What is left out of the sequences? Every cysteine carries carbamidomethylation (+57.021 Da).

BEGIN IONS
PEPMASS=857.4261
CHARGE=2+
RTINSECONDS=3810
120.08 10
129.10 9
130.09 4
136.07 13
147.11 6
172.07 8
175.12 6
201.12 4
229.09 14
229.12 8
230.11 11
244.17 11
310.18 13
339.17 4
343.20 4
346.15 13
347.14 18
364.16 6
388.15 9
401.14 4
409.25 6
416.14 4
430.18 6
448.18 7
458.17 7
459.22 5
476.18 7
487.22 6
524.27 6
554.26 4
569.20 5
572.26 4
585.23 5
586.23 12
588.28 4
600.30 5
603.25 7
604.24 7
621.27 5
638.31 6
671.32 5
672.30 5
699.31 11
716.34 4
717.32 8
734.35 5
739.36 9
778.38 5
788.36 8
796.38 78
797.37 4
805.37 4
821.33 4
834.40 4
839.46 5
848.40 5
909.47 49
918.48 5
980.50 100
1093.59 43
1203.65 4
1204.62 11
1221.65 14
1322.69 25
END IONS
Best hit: GNGYTQIAIGTNDVYK (confidence 99%)
Modified residues: none; Elemental formula: C75H116N20O26; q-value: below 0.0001; Protein's organism: Pisum sativum; Neutral mass: 1712.838 Da
Fragment assignments:
- y1-H2O, 129.10
- y1-NH3, 130.09
- Y immonium, 136.07
- y1, 147.11
- b2, 172.07
- b3, 229.09
- internal TQ, 230.11
- y2, 310.18
- internal TQI, 343.20
- internal GTND, 388.15
- y3, 409.25
- b5-NH3, 476.18
- y4, 524.27
- b6-H2O, 603.25
- b6, 621.27
- y5, 638.31
- b7-H2O, 716.34
- b7-NH3, 717.32
- b7, 734.35
- y6, 739.36
- y7-H2O, 778.38
- b8-NH3, 788.36
- y7, 796.38
- y8, 909.47
- y9, 980.50
- y10, 1093.59
- y11-NH3, 1204.62
- y11, 1221.65
- y12, 1322.69

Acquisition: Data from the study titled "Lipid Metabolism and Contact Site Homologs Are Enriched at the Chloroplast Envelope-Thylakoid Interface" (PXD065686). The sample was sourced from Lathyrus oleraceus. The protein sample was treated with trypsin for digestion. Spectra were acquired on Orbitrap Eclipse.